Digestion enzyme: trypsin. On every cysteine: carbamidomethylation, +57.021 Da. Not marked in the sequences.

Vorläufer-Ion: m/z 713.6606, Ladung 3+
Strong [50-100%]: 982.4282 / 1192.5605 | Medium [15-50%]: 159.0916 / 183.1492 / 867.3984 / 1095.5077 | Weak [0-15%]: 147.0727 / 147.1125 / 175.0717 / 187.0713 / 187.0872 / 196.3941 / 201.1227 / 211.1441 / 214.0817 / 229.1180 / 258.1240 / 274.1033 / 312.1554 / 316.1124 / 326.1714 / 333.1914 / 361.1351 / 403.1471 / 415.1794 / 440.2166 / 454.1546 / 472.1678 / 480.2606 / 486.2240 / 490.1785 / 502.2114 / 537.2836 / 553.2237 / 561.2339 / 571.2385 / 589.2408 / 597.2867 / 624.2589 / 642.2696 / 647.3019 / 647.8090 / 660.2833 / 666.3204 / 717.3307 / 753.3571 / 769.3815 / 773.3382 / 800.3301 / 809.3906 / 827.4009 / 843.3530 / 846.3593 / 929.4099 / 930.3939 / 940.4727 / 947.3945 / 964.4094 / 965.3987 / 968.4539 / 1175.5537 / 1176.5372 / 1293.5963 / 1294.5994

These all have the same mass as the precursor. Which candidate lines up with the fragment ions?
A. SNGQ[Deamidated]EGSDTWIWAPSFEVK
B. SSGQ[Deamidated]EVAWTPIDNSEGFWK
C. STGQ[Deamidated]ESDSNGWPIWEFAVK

SSGQ[Deamidated]EVAWTPIDNSEGFWK, labeled B. b and y ions that find a matching peak: 1 for A, 19 for B and 1 for C.

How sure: 99%
Peak assignments: y1+ (147.1125), Imm-W (159.0916), b2+ (175.0717), int. PI-CO (183.1492), int. GQ[Deamidated] (187.0713), int. EV-CO (201.1227), int. PI (211.1441), b3-H2O+ (214.0817), int. EV (229.1180), int. AW (258.1240), int. SGQ[Deamidated] (274.1033), int. GQ[Deamidated]E (316.1124), int. PID (326.1714), y2+ (333.1914), b4+ (361.1351), int. SGQ[Deamidated]E (403.1471), int. GQ[Deamidated]EV (415.1794), int. PIDN (440.2166), b5-H2O+ (472.1678), y3+ (480.2606), b5+ (490.1785), y4+ (537.2836), b6-H2O+ (571.2385), b6+ (589.2408), b7-H2O+ (642.2696), y11++ (647.3019), b7+ (660.2833), y5+ (666.3204), y6+ (753.3571), b8+ (846.3593), y7+ (867.3984), b9-H2O+ (929.4099), b9-NH3+ (930.3939), b9+ (947.3945), y8-H2O+ (964.4094), y8-NH3+ (965.3987), y8+ (982.4282), y9+ (1095.5077), y10-NH3+ (1175.5537), y10+ (1192.5605), y11+ (1293.5963), y11+ isotope (1294.5994)